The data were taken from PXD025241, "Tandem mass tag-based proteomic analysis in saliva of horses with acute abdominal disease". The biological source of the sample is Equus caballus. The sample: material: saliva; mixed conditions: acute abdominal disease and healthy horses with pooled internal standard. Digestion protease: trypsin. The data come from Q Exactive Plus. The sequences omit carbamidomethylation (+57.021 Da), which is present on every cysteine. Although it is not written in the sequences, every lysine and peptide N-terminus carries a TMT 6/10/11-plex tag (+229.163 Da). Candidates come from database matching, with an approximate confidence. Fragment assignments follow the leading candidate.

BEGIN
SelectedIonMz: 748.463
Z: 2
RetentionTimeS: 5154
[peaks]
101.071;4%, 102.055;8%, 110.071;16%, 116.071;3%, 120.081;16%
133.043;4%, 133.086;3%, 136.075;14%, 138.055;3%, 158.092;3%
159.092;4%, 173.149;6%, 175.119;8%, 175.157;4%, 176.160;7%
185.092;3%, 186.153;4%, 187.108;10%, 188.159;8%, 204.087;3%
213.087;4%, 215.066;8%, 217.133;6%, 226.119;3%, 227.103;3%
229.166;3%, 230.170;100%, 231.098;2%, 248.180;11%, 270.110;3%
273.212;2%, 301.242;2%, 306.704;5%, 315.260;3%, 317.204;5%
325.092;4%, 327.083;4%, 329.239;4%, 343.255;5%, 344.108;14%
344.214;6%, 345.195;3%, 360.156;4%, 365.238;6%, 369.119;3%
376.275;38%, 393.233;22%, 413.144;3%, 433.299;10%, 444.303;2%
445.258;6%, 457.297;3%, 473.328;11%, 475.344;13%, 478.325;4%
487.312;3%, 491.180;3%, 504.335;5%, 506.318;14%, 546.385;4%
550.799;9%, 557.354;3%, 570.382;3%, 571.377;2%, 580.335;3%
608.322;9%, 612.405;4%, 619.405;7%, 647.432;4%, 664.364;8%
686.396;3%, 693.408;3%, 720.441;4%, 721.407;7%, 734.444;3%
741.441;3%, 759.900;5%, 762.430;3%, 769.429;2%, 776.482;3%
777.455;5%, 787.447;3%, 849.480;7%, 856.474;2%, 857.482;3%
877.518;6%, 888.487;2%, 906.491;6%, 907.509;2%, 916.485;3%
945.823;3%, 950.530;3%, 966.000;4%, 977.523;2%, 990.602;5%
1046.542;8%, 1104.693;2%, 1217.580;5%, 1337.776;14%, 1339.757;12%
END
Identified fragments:
376.275 → y1 +K
433.299 → y2 +G
546.385 → y3 +L
647.432 → y4 +T
776.482 → y5 +E
877.518 → y6 +T
990.602 → y7 +I
393.233 → b1 +Y
506.318 → b2 +I
619.405 → b3 +I
720.441 → b4 +T
849.480 → b5 +E
950.530 → b6 +T
365.238 → a1
478.325 → a2
102.055 → immonium E
136.075 → immonium Y
230.170 → cleaved tag
Sequence: YIITETLGK
Confidence: 0.99
PTMs: only the fixed ones
Formula: C64[13C]8H120N12[15N]2O19
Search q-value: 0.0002
From protein: Secretoglobin family 1A member 1 (LOC102150542, A0A3Q2HLK8)
Location: 75-83
Protein's organism: Equus caballus
Observed mass: 1494.911 Da
Order taken from the database: none